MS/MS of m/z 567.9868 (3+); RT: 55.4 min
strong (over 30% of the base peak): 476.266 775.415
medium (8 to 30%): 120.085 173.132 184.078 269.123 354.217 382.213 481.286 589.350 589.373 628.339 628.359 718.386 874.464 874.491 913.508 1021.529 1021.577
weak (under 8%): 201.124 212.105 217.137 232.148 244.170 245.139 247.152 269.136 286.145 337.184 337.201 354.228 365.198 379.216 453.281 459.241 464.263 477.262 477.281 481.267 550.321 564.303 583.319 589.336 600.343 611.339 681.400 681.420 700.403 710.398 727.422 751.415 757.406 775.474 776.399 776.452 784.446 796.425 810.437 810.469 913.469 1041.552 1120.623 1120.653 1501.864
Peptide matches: {"TVPNGLVFVGELPFGR": "99%"}
PTMs: none | Elemental formula: C80H124N20O21 | Calculated mass: 1700.9250 Da | Precursor mass error: +8.0 ppm | Matched intensity: 60% | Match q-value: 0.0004 | Observed mass: 1700.939 Da
Marked peaks:
173.132: a2
201.124: b2
212.105: internal PN
232.148: y2
269.123: internal PNG
286.145: internal VGE
379.216: y3
382.213: internal PNGL
459.241: y4-NH3
476.266: y4
477.262: y4 isotope
481.286: internal PNGLV
589.350: y5
628.359: internal PNGLVF
681.400: b7
718.386: y6
751.415: y14++
757.406: y7-H2O
775.415: y7
810.437: b8-H2O
874.491: y8
1021.577: y9
1120.623: y10

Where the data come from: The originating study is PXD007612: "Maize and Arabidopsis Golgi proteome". The study covers Arabidopsis thaliana and Zea mays. Enzymatic digestion was performed using trypsin. MS instrument: TripleTOF 5600.